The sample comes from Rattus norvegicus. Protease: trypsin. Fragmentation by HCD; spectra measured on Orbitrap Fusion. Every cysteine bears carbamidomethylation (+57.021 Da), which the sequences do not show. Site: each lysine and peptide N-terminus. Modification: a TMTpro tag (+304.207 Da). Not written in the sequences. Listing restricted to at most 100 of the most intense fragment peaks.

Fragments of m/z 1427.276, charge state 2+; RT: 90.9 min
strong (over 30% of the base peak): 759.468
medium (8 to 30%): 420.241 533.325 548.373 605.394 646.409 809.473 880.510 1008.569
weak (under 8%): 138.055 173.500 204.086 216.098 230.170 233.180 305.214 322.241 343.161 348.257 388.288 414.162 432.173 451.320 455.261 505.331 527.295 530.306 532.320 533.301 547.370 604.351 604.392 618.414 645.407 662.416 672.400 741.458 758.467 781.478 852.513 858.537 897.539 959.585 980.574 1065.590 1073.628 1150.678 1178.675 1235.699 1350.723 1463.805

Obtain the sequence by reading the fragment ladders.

Precursor record: m/z 1427.276 | charge 2+ | neutral mass 2852.537 Da.

y fragments, read from the C-terminus, starting with one water and one proton (19.018):
y1 451.320: +432.302 = K(+304.21)
y2 548.373: +97.053 = P
y3 605.394: +57.021 = G
y4 662.416: +57.022 = G
y5 759.468: +97.052 = P
y6 858.537: +99.069 = V
y7 959.585: +101.048 = T
y8 1073.628: +114.043 = N
Between the last y ion and the whole peptide (MH+): 1779.92 = residues left unassigned

Start at 1.007 (a proton) and follow the b series from the N-terminus:
b1 420.241: +419.234 = D with the terminal +304.21
b2 533.325: +113.084 = L/I
b3 646.409: +113.084 = L/I
b4 809.473: +163.064 = Y
b5 880.510: +71.037 = A
b6 1008.569: +128.059 = Q
b7 1065.590: +57.021 = G
b8 1178.675: +113.085 = L/I
b9 1235.699: +57.024 = G
b10 1350.723: +115.024 = D
b11 1463.805: +113.082 = L/I

Across the two ladders, b 1463.805 to the complement of y 1073.628: 317.12 = a gap, perhaps M + W

What the steps support is DLLYAQGLGDL[317.12]NTVPGGPK; they leave the rest open. L stands for leucine or isoleucine, which have the same mass.

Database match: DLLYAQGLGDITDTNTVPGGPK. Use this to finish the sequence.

317.12: TDT, 317.122 by calculation
The peptide's calculated mass is 2852.542 Da.

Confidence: 99%
Fragment matches:
mz,ion
216.098,int TN
305.214,whole tag
343.161,int GLGD
420.241,b1
432.173,int TDTN
451.320,y1
505.331,a2
533.325,b2
548.373,y2
605.394,y3
618.414,a3
646.409,b3
662.416,y4
759.468,y5
781.478,a4
809.473,b4
852.513,a5
858.537,y6
880.510,b5
959.585,y7
980.574,a6
1008.569,b6
1065.590,b7
1073.628,y8
1150.678,a8
1178.675,b8
1235.699,b9
1350.723,b10
1463.805,b11